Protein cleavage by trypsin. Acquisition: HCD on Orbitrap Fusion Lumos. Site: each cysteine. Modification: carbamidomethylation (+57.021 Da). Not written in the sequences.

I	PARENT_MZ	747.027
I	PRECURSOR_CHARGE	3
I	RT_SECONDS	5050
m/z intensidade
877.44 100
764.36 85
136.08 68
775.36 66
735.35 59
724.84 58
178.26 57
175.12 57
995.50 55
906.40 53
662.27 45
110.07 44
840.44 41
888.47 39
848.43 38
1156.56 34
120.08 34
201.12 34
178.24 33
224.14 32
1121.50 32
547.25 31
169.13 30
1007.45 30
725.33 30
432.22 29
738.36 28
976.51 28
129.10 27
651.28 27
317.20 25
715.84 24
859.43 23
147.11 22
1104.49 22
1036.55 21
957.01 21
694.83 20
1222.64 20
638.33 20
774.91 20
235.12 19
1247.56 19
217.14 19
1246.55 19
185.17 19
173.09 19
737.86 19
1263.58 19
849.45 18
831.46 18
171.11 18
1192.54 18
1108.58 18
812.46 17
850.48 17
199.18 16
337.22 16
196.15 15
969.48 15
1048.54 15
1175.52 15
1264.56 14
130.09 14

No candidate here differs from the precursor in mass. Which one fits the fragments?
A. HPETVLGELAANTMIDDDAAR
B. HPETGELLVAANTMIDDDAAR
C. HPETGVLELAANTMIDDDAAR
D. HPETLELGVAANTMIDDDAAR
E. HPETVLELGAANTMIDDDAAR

Option B: HPETGELLVAANTMIDDDAAR. Looking at matched b and y ions, we get 13 for A, 18 for B, 14 for C, 14 for D and 13 for E.

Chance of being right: 99%
Annotation:
110.07 Imm-H
175.12 y1
235.12 b2
317.20 y3
432.22 y4
547.25 y5
651.28 b6
662.27 y6
738.36 y14++
764.36 b7
775.36 y7
849.45 a8
859.43 y16++
877.44 b8
906.40 y8
976.51 b9
1007.45 y9
1121.50 y10
1192.54 y11
1246.55 y12-NH3
1247.56 y12-NH3 iso1
1263.58 y12